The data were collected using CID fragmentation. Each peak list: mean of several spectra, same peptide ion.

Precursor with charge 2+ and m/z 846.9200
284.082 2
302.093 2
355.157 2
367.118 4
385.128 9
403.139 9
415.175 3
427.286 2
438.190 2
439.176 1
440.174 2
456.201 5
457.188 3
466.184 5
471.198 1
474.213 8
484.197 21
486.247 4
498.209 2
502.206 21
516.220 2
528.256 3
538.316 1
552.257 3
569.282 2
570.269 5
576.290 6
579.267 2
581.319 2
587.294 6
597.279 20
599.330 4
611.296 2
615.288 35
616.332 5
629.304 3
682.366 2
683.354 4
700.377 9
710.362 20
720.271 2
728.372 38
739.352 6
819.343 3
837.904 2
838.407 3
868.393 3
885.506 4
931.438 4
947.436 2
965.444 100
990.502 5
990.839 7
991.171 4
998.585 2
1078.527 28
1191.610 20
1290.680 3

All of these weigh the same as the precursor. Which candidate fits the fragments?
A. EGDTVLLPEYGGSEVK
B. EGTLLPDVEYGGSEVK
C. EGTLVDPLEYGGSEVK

(A)

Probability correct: 99%
Explained peaks: 284.082 b3-H2O, 302.093 b3, 385.128 b4-H2O, 403.139 b4, 427.286 internal TVLL, 474.213 a5, 484.197 b5-H2O, 502.206 b5, 576.290 y6, 587.294 a6, 597.279 b6-H2O, 615.288 b6, 700.377 a7, 710.362 b7-H2O, 728.372 b7, 739.352 y7, 837.904 p-H2O++, 838.407 p-H2O++ iso1, 868.393 y8, 947.436 y9-H2O, 965.444 y9, 1078.527 y10, 1191.610 y11, 1290.680 y12